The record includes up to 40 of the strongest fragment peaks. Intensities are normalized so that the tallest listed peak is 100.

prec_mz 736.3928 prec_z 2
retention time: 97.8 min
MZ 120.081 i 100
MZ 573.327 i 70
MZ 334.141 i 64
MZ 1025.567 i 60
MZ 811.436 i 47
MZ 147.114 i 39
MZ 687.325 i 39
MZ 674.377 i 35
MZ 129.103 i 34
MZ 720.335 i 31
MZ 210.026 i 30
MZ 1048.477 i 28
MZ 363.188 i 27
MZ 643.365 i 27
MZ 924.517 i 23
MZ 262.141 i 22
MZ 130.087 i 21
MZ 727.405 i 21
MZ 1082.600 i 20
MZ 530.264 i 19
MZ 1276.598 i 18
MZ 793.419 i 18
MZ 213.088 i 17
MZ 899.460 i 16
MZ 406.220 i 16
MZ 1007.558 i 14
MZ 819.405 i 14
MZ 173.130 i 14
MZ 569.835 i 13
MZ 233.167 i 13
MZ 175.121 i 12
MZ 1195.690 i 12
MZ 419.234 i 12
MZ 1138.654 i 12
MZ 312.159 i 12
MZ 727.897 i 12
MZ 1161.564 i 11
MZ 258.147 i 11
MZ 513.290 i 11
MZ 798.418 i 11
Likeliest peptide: ADFITLHTPLTDK, high, 99%
Modifications: none; Calculated mass: 1470.7718 Da; Measured neutral mass: 1470.771 Da
Assigned peaks: F immonium (120.081); y5 (573.327); b3 (334.141); y9 (1025.567); y7 (811.436); y1 (147.114); y6 (674.377); y1-H2O (129.103); y3 (363.188); y11++ (643.365); y8 (924.517); y2 (262.141); y1-NH3 (130.087); b5-H2O (530.264); y7-H2O (793.419); b8 (899.460); y7++ (406.220); y9-H2O (1007.558); y10++ (569.835); y10 (1138.654); y9++ (513.290); b7 (798.418)
Further peaks fit a co-eluting peptide: VPDINDVGLMEDR (2+), giving y1 (175.121); b3 (312.159); y6 (720.335); y7 (819.405); y9 (1048.477); y10 (1161.564); y11 (1276.598)

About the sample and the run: The peptides result from digestion with trypsin. Recorded on Q Exactive.